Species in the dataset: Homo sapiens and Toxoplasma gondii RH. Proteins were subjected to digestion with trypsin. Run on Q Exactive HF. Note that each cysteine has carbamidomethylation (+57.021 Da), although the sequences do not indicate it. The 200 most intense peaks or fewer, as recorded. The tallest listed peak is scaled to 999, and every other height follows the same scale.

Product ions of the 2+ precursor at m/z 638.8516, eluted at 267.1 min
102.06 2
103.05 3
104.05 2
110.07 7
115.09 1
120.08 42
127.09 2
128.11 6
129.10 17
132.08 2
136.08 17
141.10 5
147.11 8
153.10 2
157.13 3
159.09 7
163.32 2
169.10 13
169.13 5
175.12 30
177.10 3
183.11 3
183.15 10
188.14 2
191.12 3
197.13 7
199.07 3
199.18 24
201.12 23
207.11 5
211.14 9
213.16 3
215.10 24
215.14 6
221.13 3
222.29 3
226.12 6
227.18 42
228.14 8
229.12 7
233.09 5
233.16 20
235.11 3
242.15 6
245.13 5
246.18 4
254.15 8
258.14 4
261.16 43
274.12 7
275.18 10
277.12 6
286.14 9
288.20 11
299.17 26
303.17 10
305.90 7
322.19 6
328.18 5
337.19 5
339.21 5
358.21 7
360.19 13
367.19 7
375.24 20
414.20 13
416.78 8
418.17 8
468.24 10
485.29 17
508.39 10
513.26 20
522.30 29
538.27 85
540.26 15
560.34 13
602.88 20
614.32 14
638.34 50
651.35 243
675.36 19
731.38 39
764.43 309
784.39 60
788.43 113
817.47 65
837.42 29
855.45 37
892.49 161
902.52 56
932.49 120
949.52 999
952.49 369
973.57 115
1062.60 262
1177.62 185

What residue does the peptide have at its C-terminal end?
Residue: arginine (R).

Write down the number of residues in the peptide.
It has 11 residues.

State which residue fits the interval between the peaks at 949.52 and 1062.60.
Gap 113.08: leucine or isoleucine (L/I), residue mass 113.08.

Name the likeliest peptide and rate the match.
  VDIGQILM(+31.99)SIR (prob. 90%)

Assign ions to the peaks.
Imm-M at 104.05 | y1 at 175.12 | int. SI-H2O at 183.11 | int. IL-CO at 199.18 | int. SI at 201.12 | b2 at 215.10 | int. IL at 227.18 | int. DI at 229.12 | int. QI at 242.15 | int. LM(+31.99) at 277.12 | int. DIG at 286.14 | y2 at 288.20 | int. IGQ at 299.17 | b3 at 328.18 | y3-NH3 at 358.21 | y3 at 375.24 | int. DIGQ at 414.20 | y4 at 538.27 | y5 at 651.35 | y6 at 764.43 | y7 at 892.49 | y8-NH3 at 932.49 | y8 at 949.52 | y9 at 1062.60 | y10 at 1177.62